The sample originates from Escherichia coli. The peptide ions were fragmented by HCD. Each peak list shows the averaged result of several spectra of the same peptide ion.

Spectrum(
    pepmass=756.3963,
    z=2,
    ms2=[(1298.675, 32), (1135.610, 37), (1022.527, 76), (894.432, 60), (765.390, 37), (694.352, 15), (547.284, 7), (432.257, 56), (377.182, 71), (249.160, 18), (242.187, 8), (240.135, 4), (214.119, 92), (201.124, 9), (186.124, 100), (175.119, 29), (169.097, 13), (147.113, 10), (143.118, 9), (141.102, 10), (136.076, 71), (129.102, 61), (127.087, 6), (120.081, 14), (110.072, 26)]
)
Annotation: 120.081 (immonium F), 136.076 (immonium Y), 175.119 (y1), 186.124 (a2), 214.119 (b2), 242.187 (internal IK), 377.182 (b3), 432.257 (y4), 547.284 (y5), 694.352 (y6), 765.390 (y7), 894.432 (y8), 1022.527 (y9), 1135.610 (y10), 1298.675 (y11)
Top hit: NVYIKEAFDTGVR [99%]
Chemical formula: C68H106N18O21 | Theoretical neutral mass: 1510.7780 Da | Share of listed intensity explained: 81% | Protein's organism: Escherichia coli | Order not fixed by the main ion series: N1-V2, T10-V12